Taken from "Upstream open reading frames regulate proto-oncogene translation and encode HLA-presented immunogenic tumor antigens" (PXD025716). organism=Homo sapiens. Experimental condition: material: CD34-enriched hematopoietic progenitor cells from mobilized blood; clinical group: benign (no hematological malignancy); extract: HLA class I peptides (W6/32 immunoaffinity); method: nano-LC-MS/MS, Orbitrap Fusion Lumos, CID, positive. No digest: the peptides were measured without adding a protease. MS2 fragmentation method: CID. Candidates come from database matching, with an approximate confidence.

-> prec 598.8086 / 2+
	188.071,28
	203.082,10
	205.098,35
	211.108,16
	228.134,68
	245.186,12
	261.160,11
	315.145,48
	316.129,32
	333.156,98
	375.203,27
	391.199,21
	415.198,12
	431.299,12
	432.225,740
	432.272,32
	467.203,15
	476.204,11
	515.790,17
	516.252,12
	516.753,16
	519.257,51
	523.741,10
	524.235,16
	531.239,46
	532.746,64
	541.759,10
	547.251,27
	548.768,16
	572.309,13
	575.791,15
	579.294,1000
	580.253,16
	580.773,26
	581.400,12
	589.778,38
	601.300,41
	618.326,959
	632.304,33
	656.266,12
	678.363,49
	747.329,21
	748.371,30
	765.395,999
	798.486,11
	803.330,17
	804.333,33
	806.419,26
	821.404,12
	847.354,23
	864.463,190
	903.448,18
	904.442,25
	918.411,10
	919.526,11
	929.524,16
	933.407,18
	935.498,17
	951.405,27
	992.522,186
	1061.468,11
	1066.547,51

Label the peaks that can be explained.
y4 (579.294); b6 (765.395); b5 (618.326); y3 (432.225); b7 (864.463); b8 (992.522); y2 (333.156); internal-QV (228.134); b4 (519.257); y5 (678.363); y2-H2O (315.145); b5-NH3 (601.300); y1 (205.098); y2-NH3 (316.129); b6-NH3 (748.371); internal-QVF (375.203); y6 (806.419); b3 (391.199); y3-NH3 (415.198)

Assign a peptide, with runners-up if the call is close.
VYQQVFVQW
Assignment confidence: very high

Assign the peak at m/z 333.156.
Ion: y2. m/z: 333.156. Corresponds to the last 2 residues (QW), charge 1+.

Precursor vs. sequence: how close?
m/z calculated: 598.8086. Resulting error: 0.0 ppm.